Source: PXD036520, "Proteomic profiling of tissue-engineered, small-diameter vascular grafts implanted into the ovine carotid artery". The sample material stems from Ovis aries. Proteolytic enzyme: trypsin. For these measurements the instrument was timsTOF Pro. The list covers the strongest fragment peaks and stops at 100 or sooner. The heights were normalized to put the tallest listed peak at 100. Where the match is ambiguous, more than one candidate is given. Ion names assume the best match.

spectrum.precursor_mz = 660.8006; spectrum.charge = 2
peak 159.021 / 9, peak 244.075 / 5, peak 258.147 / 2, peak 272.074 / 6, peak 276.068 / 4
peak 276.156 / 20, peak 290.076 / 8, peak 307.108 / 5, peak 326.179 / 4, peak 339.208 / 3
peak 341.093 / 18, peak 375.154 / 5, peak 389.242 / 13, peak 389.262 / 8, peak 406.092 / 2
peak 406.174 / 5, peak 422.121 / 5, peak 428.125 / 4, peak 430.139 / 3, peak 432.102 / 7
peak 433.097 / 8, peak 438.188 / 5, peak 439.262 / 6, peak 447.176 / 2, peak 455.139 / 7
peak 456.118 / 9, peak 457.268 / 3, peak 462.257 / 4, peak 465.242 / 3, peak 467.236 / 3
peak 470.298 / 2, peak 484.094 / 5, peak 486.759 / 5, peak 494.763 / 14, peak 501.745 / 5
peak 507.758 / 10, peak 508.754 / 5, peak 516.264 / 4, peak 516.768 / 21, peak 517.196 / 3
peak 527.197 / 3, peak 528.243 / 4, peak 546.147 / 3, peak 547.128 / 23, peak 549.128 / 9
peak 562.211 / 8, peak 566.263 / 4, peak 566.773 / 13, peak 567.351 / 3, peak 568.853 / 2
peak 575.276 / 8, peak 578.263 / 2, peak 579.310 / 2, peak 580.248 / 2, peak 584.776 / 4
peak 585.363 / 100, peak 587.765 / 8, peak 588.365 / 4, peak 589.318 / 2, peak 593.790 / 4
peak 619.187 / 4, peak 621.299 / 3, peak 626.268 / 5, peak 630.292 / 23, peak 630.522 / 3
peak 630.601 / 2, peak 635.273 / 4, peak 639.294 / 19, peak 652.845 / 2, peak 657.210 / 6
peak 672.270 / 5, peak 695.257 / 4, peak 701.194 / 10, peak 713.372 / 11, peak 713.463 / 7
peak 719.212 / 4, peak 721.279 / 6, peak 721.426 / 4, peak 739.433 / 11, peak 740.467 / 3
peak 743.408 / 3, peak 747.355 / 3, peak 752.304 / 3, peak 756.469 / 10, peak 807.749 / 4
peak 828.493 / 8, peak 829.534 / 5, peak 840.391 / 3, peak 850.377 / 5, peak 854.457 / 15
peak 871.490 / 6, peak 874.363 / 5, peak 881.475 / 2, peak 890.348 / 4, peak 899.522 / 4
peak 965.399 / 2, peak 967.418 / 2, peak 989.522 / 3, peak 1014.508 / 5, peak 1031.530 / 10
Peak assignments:
| m/z | ion |
|---|---|
| 276.156 | y2+ |
| 389.242 | y3+ |
| 585.363 | y5+ |
| 756.469 | y6+ |
| 871.490 | y7+ |
| 1031.530 | y8+ |
| 516.264 | y8++ |
| 290.076 | b2+ |
| 258.147 | y2-H2O+ |
| 470.298 | y4-H2O+ |
| 567.351 | y5-H2O+ |
| 739.433 | y6-NH3+ |
| 854.457 | y7-NH3+ |
| 1014.508 | y8-NH3+ |
| 507.758 | y8-NH3++ |
| 587.765 | y9-NH3++ |
| 272.074 | b2-H2O+ |
| 432.102 | b3-H2O+ |
| 547.128 | b4-H2O+ |
| 719.212 | b5-NH3+ |
| 422.121 | a3+ |
Match: EC(cam)C(cam)DK(carb)PVLEK [0.90]
PTMs: carbamidomethylation on C2, carbamidomethylation on C3 and carbamylation on K5
Formula: C53H89N15O20S2
Intensity explained: 39%
Bonds covered: 6 of 9
Residues whose order the peaks leave open: E1-C2, P6-V7, E9-K10